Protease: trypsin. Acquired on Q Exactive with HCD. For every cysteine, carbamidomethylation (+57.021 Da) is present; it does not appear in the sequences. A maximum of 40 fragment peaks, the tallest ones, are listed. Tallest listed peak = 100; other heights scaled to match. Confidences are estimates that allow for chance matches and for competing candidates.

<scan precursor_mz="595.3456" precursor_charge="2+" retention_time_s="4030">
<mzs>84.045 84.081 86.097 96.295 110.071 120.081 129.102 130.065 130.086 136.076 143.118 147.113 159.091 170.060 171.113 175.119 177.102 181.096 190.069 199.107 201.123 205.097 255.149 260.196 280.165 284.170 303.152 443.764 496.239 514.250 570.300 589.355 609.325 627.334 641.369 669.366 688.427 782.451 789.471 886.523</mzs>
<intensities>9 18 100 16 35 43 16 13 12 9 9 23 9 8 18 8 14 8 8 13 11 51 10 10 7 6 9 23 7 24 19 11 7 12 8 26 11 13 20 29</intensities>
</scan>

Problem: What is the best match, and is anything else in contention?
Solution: FGVPTVTDIIK
Probability correct: 0.99

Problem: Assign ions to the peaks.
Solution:
84.08  immonium K-17
86.10  immonium L/I
120.08  immonium F
129.10  y1-18
130.09  y1-17
147.11  y1
171.11  internal PT-28
177.10  a2
181.10  internal PT-18
199.11  internal PT
201.12  internal TV
205.10  b2
260.20  y2
443.76  y8(2+)
514.25  internal PTVTD
589.36  y5
627.33  internal PTVTDI
688.43  y6
789.47  y7
886.52  y8

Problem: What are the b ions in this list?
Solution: b2.